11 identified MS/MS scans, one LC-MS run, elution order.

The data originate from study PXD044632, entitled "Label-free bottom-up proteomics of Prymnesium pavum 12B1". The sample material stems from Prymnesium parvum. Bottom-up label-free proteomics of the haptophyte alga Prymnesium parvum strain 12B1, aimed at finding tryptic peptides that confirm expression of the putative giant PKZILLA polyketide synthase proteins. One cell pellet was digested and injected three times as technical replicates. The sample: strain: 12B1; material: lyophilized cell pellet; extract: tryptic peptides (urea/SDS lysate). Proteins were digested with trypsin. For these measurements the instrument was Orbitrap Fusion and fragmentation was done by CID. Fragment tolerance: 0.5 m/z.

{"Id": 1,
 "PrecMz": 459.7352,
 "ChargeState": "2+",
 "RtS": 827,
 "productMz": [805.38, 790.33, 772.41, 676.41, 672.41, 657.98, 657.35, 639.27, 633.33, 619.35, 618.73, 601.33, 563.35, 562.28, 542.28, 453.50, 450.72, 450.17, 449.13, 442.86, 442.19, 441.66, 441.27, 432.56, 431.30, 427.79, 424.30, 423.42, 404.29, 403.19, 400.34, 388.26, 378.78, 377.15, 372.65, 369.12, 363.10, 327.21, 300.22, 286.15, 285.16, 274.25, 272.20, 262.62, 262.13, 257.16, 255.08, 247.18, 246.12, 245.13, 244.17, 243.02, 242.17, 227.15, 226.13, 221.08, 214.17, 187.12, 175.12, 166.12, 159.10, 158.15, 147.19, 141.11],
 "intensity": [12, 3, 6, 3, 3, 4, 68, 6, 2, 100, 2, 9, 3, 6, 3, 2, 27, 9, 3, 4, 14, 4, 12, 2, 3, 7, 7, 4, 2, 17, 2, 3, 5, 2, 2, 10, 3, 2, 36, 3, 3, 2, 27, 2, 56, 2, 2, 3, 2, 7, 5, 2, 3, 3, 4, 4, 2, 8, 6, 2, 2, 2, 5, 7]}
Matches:
1. IWGGKDDK 99%
Ions assigned: 619.35 y6 | 657.35 b6 | 262.13 y2 | 300.22 b2 | 450.72 prec-H2O^2 | 272.20 a2 | 403.19 y7^2 | 805.38 y7 | 601.33 y6-H2O | 245.13 y2-NH3 | 772.41 b7 | 639.27 b6-H2O | 562.28 y5 | 147.19 y1 | 542.28 b5 | 159.10 W immonium | 377.15 y3

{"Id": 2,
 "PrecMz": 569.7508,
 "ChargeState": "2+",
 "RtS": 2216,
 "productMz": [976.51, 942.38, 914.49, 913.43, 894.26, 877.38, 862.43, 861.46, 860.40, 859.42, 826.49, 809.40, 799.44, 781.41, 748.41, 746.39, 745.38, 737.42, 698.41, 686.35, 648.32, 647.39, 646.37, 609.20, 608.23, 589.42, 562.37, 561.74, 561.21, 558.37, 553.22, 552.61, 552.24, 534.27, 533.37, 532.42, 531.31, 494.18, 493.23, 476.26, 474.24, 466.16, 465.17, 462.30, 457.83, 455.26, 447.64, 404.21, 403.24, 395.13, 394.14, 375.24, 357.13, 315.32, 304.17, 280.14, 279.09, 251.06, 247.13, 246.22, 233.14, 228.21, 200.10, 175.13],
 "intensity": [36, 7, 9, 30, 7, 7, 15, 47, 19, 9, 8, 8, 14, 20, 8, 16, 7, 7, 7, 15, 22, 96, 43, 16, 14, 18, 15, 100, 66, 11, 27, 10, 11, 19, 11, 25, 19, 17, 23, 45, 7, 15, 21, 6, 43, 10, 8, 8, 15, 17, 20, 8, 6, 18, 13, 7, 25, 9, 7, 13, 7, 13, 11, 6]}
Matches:
1. YDDVDGAVER 99%
Ions assigned: 561.74 prec-NH3^2 | 646.37 y6 | 279.09 b2 | 493.23 b4 | 465.17 a4 | 394.14 b3 | 531.31 y5 | 860.40 y8 | 403.24 y3 | 608.23 b5 | 304.17 y2 | 251.06 a2 | 474.24 y4 | 745.38 y7 | 175.13 y1

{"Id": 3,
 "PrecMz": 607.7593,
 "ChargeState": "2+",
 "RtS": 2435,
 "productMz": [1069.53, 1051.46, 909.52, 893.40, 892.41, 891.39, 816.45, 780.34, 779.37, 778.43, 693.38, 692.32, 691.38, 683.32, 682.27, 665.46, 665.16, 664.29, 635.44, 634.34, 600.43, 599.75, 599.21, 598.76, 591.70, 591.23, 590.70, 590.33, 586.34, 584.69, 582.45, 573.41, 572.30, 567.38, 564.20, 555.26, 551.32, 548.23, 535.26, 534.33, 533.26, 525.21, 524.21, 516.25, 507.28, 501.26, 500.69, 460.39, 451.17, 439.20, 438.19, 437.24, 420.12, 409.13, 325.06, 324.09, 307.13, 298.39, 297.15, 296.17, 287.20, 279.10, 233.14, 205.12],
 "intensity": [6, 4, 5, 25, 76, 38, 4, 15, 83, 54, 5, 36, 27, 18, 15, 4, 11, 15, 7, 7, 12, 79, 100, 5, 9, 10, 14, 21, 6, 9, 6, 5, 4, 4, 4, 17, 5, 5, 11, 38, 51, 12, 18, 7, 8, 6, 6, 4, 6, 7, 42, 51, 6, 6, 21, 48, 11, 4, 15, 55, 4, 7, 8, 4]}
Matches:
1. C[Carbamidomethyl]YLSGTPEC[Carbamidomethyl]K 99%
Ions assigned: 599.21 prec-H2O^2 | 779.37 b7 | 296.17 a2 | 778.43 y7 | 437.24 b3 | 533.26 y4 | 324.09 b2 | 891.39 y8 | 691.38 y6 | 524.21 b4 | 780.34 b7 iso1 | 664.29 b6-H2O | 682.27 b6 | 307.13 y2 | 516.25 y4-NH3 | 634.34 y5 | 409.13 a3 | 564.20 b5-NH3

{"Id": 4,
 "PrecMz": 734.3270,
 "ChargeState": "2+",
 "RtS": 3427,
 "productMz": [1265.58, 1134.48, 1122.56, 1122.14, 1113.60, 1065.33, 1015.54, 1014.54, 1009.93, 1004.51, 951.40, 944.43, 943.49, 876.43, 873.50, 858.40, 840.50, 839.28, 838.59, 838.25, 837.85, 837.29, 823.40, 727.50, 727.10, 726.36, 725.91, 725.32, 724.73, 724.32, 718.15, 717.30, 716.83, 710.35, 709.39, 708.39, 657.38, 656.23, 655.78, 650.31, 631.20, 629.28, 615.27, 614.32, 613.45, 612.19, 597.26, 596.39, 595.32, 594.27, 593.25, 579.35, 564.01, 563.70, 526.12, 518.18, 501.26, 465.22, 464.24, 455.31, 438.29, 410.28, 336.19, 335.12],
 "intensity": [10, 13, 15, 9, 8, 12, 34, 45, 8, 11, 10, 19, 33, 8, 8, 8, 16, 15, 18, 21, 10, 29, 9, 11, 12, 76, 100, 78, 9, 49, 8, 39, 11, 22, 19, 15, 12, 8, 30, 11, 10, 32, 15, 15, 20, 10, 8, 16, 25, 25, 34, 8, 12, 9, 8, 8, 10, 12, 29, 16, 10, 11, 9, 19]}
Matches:
1. ASSTGNLIMEEC[Carbamidomethyl]R 99%
Ions assigned: 725.32 prec-H2O^2 | 724.32 y5 | 593.25 y4 | 464.24 y3 | 837.29 y6 | 335.12 y2 | 465.22 y3 iso1 | 1004.51 b10 | 1265.58 a12 | 501.26 b6-NH3 | 631.20 b7 | 858.40 b9-NH3 | 518.18 b6

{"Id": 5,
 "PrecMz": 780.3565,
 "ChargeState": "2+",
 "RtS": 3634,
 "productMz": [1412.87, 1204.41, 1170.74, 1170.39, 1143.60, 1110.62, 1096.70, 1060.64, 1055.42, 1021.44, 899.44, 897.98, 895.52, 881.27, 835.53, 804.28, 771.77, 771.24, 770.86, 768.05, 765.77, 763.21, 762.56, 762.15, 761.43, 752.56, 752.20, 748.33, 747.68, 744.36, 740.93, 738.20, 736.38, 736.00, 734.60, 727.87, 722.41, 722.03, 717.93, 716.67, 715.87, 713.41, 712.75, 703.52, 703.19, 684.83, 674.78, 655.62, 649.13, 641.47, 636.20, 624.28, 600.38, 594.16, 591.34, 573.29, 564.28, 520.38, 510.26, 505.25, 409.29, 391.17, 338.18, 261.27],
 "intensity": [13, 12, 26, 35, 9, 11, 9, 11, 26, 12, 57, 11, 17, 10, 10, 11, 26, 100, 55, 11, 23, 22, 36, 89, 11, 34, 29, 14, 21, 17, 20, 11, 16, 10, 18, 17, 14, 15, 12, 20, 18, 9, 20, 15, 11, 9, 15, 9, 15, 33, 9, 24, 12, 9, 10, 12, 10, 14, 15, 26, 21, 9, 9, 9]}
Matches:
1. FLEDGVM[Oxidation]QNTAYR 99%
Ions assigned: 771.24 prec-H2O^2 | 899.44 y7 | 1170.39 y10 | 752.56 y6 | 641.47 y11-H2O^2 | 505.25 b4 | 1055.42 y9 | 624.28 y5 | 409.29 y3 | 510.26 y4 | 1412.87 y12 | 1204.41 b11-H2O | 261.27 b2 | 338.18 y2 | 391.17 y3-H2O

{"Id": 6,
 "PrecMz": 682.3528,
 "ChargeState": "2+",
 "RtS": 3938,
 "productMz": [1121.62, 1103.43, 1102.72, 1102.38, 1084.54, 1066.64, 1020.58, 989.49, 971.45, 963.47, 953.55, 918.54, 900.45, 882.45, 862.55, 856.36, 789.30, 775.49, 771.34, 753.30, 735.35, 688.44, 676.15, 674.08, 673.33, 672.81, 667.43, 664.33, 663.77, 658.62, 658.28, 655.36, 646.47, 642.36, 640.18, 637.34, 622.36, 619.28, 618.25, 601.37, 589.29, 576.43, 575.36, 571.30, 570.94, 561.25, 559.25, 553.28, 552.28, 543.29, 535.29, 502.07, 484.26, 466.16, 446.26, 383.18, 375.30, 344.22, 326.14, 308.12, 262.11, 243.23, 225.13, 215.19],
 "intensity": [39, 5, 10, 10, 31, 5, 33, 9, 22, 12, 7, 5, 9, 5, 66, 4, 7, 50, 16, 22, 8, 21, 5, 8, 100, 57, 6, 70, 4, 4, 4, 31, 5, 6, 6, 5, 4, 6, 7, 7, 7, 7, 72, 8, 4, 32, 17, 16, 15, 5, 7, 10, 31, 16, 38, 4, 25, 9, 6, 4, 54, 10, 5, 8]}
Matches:
1. ELTGTSSIEAISR 99%
Ions assigned: 673.33 prec-H2O^2 | 575.36 y5 | 862.55 y8 | 262.11 y2 | 775.49 y7 | 1121.62 y11 | 446.26 y4 | 1020.58 y10 | 561.25 y11^2 | 484.26 b5-H2O | 1084.54 b11-H2O | 375.30 y3 | 971.45 b10-H2O | 688.44 y6 | 771.34 b8-H2O | 963.47 y9 | 1102.72 b11 | 243.23 b2 | 900.45 b9-H2O | 344.22 b3 | 989.49 b10 | 215.19 a2 | 571.30 b6-H2O | 589.29 b6 | 789.30 b8 | 576.43 y5 iso1 | 326.14 b3-H2O | 225.13 b2-H2O | 918.54 b9 | 658.28 b7-H2O | 383.18 b4-H2O

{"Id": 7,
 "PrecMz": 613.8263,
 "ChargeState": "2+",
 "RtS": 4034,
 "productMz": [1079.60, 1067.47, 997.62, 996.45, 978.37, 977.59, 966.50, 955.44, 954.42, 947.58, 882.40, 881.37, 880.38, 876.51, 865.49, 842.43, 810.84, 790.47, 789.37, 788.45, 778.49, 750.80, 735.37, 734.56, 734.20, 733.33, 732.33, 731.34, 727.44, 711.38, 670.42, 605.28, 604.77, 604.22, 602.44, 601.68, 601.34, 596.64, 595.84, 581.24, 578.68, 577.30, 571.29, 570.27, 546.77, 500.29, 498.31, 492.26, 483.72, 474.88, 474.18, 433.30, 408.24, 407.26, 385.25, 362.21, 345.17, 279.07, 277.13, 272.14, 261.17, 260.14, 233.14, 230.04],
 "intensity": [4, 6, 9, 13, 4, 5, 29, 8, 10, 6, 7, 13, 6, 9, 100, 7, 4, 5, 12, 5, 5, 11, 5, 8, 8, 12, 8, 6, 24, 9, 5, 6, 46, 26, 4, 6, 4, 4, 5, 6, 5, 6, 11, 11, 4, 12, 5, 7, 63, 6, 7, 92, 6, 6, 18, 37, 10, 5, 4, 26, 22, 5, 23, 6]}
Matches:
1. FITPGPGGDPIR 99%
Ions assigned: 865.49 y9 | 433.30 y9^2 | 483.72 y10^2 | 604.77 prec-H2O^2 | 362.21 b3 | 966.50 y10 | 727.44 b8 | 233.14 a2 | 261.17 b2 | 385.25 y3 | 500.29 y4 | 345.17 b3-NH3 | 711.38 y7 | 842.43 b9 | 498.31 b5-H2O | 670.42 b7 | 1079.60 y11

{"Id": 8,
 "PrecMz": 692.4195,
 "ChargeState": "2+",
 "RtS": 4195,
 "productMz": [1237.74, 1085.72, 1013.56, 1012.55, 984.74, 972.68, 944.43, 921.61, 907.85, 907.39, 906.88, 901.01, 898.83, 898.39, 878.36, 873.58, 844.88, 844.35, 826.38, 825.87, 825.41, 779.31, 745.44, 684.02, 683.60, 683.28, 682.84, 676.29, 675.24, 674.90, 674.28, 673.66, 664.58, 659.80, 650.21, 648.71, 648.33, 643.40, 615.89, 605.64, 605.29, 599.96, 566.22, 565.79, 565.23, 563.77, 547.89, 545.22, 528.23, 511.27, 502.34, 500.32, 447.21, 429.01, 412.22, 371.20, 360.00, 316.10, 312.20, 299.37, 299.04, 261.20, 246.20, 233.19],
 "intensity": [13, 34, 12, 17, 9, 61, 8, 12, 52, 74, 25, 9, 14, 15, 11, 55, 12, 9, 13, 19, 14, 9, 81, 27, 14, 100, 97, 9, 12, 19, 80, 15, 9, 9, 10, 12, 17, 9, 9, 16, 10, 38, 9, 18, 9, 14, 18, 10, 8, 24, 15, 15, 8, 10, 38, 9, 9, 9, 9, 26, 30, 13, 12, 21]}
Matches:
1. NALLVKPMLGTVK 99%
Ions assigned: 683.28 prec-H2O^2 | 745.44 y7 | 972.68 y9 | 873.58 y8 | 412.22 b4 | 599.96 y11^2 | 1085.72 y10 | 299.04 b3 | 511.27 b5 | 648.33 y6 | 500.32 y5-NH3 | 1237.74 b12 | 246.20 y2

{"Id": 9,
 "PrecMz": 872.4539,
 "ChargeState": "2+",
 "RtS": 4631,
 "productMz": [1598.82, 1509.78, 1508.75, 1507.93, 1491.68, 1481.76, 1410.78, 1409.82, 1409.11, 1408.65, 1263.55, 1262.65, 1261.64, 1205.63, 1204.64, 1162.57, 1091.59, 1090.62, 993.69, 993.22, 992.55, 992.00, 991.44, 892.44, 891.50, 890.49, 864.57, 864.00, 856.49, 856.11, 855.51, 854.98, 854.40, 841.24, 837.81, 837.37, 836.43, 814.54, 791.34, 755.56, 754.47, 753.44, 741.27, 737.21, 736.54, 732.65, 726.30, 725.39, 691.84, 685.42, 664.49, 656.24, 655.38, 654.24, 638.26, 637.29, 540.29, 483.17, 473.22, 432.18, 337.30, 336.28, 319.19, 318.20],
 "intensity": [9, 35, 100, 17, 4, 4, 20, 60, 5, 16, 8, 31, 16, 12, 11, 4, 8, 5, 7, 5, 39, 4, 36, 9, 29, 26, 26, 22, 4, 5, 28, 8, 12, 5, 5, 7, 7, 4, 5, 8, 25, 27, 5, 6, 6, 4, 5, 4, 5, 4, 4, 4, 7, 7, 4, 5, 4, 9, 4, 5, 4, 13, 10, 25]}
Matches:
1. HVVFGNVTPETMSVVK 99%
Ions assigned: 991.44 y9 | 753.44 b7 | 890.49 y8 | 318.20 b3-H2O | 1507.93 y14 | 1261.64 y12 | 1408.65 y13 | 336.28 b3 | 854.40 b8 | 1204.64 y11 | 483.17 b4 | 836.43 b8-H2O | 654.24 b6 | 736.54 b7-NH3 | 637.29 b6-NH3 | 1090.62 y10 | 432.18 y4 | 540.29 b5 | 1481.76 b14-NH3 | 725.39 a7 | 664.49 y6

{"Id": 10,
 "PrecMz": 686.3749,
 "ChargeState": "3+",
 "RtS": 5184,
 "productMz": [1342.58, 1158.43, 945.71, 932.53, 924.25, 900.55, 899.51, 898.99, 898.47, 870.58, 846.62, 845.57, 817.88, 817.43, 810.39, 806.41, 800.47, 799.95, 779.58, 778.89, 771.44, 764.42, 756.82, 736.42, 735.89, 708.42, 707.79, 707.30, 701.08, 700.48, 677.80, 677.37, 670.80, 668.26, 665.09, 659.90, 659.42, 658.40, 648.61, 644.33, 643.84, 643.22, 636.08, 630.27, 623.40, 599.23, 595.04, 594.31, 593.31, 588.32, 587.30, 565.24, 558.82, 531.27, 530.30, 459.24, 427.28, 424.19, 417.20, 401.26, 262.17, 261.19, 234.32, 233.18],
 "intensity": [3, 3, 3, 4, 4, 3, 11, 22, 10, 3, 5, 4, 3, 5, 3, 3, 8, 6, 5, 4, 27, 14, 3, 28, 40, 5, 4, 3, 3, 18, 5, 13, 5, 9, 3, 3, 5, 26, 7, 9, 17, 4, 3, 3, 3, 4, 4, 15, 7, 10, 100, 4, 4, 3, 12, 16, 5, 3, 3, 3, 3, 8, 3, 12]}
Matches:
1. GFC[Carbamidomethyl]TVKPIVNAVIAGAPASGK 90%
Ions assigned: 587.30 y7 | 735.89 b14^2 | 771.44 y9 | 658.40 y8 | 700.48 b13^2 | 643.84 b12^2 | 459.24 y5 | 594.31 b11^2 | 764.42 b15^2 | 530.30 y6 | 588.32 y7 iso1 | 799.95 b16^2 | 659.42 y8 iso1 | 565.24 b5 | 558.82 b10^2 | 870.58 y10 | 531.27 y6 iso1

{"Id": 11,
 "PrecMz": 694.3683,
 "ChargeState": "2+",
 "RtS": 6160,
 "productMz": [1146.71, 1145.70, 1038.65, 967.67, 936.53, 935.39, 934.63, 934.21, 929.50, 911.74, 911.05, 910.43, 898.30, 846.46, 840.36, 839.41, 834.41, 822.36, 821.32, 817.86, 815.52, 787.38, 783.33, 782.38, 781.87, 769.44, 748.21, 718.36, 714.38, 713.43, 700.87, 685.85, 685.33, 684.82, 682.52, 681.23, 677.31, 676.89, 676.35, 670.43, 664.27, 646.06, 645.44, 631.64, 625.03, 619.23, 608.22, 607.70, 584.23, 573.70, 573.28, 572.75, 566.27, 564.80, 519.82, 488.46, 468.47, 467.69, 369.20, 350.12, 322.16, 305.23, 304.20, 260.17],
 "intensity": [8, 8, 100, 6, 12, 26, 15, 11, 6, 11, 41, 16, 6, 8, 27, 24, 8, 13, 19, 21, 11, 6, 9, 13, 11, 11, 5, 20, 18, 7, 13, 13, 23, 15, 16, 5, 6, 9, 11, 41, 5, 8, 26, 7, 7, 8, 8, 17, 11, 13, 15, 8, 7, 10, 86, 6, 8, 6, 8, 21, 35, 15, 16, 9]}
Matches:
1. WYPTAVPLLDGR 90%
Ions assigned: 1038.65 y10 | 519.82 y10^2 | 670.43 y6 | 322.16 a2 | 840.36 y8 | 685.33 prec-H2O^2 | 350.12 b2 | 718.36 b6 | 910.43 b8-H2O | 573.28 y5 | 815.52 b7 | 769.44 y7 | 619.23 b5 | 787.38 a7